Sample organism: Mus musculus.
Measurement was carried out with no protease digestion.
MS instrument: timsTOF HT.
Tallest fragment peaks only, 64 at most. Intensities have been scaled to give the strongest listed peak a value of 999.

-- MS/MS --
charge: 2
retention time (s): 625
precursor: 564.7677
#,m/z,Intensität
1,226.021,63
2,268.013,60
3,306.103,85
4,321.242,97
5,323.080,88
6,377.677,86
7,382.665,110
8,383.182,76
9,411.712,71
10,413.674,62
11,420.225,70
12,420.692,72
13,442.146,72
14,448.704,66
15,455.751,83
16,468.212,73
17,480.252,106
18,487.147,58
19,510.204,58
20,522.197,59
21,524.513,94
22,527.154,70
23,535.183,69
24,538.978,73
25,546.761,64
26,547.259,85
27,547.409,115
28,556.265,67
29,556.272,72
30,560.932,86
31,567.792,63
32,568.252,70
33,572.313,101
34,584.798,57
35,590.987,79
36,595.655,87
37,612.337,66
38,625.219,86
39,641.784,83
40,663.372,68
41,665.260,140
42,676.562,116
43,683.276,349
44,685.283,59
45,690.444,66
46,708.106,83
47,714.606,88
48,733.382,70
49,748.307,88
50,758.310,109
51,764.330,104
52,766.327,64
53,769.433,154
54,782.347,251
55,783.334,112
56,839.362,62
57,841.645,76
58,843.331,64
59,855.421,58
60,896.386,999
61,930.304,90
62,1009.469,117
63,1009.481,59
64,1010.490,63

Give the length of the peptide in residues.
Number of residues: 11.

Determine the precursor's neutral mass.
The value is 1127.521 Da, the product of (m/z − 1.00728) and 2.

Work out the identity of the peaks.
{"b6": 683.276, "b7 +V": 782.347, "b8 +G": 839.362, "b9 +G": 896.386, "b9++": 448.704, "b10 +L": 1009.469, "b6-H2O": 665.260, "b7-H2O": 764.330, "b7-H2O++": 382.665, "p-NH3++": 556.265}

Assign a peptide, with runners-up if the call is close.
{"HQDQSSVGGLT": "very likely, 95%"}

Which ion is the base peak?
The peak at m/z 896.386 is b9: the first 9 residues (HQDQSSVGG), charge 1+.

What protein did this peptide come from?
Atypical kinase COQ8A, mitochondrial (Coq8a, Q60936), residues 161 to 171.